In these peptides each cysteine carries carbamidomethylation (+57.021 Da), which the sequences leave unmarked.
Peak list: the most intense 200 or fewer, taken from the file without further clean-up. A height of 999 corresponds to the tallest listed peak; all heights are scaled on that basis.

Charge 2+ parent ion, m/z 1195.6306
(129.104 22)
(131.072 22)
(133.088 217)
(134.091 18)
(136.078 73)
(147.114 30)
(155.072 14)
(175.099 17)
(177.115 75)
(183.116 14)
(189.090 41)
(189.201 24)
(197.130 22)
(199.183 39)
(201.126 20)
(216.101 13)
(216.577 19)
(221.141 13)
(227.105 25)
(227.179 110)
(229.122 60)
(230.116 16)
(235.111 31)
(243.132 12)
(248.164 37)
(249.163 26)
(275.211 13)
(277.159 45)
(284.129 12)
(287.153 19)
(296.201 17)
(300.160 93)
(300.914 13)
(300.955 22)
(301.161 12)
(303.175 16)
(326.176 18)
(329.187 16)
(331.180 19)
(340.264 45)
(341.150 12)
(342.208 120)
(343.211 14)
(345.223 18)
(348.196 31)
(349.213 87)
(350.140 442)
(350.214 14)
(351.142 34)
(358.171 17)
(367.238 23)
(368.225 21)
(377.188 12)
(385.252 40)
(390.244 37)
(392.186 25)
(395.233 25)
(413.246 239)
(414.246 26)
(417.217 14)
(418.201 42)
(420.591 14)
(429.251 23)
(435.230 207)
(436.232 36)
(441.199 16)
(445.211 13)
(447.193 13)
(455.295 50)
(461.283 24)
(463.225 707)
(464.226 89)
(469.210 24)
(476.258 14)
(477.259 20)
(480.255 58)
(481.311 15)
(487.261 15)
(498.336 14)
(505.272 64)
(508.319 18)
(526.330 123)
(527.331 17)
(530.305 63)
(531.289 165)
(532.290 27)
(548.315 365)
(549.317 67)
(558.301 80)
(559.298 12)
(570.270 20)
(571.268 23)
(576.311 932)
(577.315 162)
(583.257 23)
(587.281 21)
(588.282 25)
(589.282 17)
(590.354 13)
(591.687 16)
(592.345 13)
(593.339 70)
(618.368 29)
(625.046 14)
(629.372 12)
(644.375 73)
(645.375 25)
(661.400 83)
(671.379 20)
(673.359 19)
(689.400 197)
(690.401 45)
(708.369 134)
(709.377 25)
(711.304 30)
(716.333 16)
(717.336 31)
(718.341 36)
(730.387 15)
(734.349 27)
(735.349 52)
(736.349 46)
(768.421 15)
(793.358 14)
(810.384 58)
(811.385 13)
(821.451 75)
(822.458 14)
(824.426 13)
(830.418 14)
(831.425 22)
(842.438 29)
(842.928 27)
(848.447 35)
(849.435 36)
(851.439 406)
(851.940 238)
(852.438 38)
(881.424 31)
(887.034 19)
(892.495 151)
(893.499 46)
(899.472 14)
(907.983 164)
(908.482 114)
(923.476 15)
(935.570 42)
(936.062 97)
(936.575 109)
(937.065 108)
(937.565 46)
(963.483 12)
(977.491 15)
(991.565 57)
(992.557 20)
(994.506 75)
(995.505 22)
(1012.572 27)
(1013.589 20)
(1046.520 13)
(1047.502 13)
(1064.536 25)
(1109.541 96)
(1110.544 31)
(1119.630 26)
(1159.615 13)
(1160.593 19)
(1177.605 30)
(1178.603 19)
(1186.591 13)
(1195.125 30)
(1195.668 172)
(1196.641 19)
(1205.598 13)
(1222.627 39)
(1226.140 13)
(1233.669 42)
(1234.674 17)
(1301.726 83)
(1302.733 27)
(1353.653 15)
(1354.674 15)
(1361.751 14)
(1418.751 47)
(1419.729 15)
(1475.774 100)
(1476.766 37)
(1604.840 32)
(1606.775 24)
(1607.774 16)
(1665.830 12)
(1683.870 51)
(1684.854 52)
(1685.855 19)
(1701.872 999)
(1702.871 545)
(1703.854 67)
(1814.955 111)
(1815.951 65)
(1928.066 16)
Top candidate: YADLIIPEGGQNQVAIDLMTTK
Posterior probability: 99%
Could also be: none
PTMs: none; Molecular formula: C105H172N26O35S; Precursor error: +11.2 ppm; Matched intensity: 67%; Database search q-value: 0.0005; Precursor neutral mass: 2389.247 Da; Order not shown by the fragments: Y1-A2, P7-E8, G10-Q11
Explained peaks: 129.10 -> y1-H2O | 136.08 -> Y immonium | 147.11 -> y1 | 199.18 -> int. LI-CO | 201.13 -> int. DL-CO | 227.11 -> int. PE | 227.18 -> int. LI | 229.12 -> int. DL | 235.11 -> b2 | 248.16 -> y2 | 284.13 -> int. PEG | 300.16 -> int. ADL | 301.16 -> int. ADL isotope | 340.26 -> int. LII | 341.15 -> int. PEGG | 342.21 -> int. DLI | 343.21 -> int. DLI isotope | 349.21 -> y3 | 350.14 -> b3 | 350.21 -> y3 isotope | 351.14 -> b3 isotope | 413.25 -> int. ADLI | 414.25 -> int. ADLI isotope | 435.23 -> a4 | 436.23 -> a4 isotope | 445.21 -> b4-H2O | 455.30 -> int. DLII | 463.23 -> b4 | 464.23 -> b4 isotope | 469.21 -> int. PEGGQ | 480.26 -> y4 | 548.32 -> a5 | 549.32 -> a5 isotope | 558.30 -> b5-H2O | 576.31 -> b5 | 577.32 -> b5 isotope | 583.26 -> int. PEGGQN | 593.34 -> y5 | 661.40 -> a6 | 671.38 -> b6-H2O | 689.40 -> b6 | 690.40 -> b6 isotope | 708.37 -> y6 | 709.38 -> y6 isotope | 821.45 -> y7 | 822.46 -> y7 isotope | 842.44 -> y16-H2O^2+ | 842.93 -> y16-NH3^2+ | 851.44 -> y16^2+ | 851.94 -> y16^2+ isotope | 852.44 -> y16^2+ 2nd isotope | 892.50 -> y8 | 893.50 -> y8 isotope | 899.47 -> y17-NH3^2+ | 907.98 -> y17^2+ | 908.48 -> y17^2+ isotope | 991.57 -> y9 | 1119.63 -> y10 | 1233.67 -> y11 | 1234.67 -> y11 isotope | 1418.75 -> y13 | 1475.77 -> y14 | 1476.77 -> y14 isotope | 1683.87 -> y16-H2O | 1701.87 -> y16 | 1702.87 -> y16 isotope | 1814.96 -> y17 | 1815.95 -> y17 isotope

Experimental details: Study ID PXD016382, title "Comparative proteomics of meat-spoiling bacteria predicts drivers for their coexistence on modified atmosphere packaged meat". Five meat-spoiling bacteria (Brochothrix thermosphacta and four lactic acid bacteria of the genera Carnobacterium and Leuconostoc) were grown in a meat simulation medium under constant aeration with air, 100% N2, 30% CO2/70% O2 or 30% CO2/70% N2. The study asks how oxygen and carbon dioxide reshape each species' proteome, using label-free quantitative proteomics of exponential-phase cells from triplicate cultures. Sample conditions: material: bacterial cells; medium: meat simulation medium; time: exponential growth phase. Proteins were proteolysed with trypsin. How were the spectra acquired? On Q Exactive HF-X, using HCD.